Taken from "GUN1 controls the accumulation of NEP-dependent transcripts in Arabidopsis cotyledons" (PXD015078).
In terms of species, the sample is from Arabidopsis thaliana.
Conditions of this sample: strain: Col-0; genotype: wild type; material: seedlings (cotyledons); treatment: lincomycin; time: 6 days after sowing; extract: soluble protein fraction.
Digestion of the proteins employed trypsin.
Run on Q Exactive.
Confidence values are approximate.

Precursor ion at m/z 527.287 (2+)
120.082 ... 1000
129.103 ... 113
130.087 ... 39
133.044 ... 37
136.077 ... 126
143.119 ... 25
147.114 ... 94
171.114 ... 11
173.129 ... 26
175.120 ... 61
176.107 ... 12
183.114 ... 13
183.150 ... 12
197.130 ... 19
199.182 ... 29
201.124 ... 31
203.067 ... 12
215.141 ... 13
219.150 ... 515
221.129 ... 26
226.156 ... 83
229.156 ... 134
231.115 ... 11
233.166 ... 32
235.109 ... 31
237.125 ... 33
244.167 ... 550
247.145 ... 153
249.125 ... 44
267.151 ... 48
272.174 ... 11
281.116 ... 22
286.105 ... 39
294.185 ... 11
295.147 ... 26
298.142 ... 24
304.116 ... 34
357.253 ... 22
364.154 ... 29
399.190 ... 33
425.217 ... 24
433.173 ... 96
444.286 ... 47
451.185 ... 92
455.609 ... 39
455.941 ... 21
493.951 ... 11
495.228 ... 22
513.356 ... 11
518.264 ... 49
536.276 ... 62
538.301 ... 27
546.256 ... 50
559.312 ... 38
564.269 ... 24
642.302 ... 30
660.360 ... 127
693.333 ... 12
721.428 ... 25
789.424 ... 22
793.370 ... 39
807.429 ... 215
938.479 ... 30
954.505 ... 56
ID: VFFTDSIPK
Chance of being right: 99%
Mods: none; Backbone bonds with an ion: 8 of 8; Residues whose order the peaks leave open: none
Explained peaks: 147.114: y1, 244.167: y2, 357.253: y3, 444.286: y4, 559.312: y5, 660.360: y6, 807.429: y7, 954.505: y8, 247.145: b2, 129.103: y1-H2O, 130.087: y1-NH3, 226.156: y2-H2O, 789.424: y7-H2O, 219.150: a2, 173.129: internal SI-CO, 183.114: internal SI-H2O, 201.124: internal SI, 203.067: internal DS, 221.129: internal FT-CO, 231.115: internal FT-H2O, 249.125: internal FT, 267.151: internal FF-CO, 286.105: internal TDS-H2O, 295.147: internal FF, 304.116: internal TDS, 364.154: internal FTD, 451.185: internal FTDS, 120.082: F immonium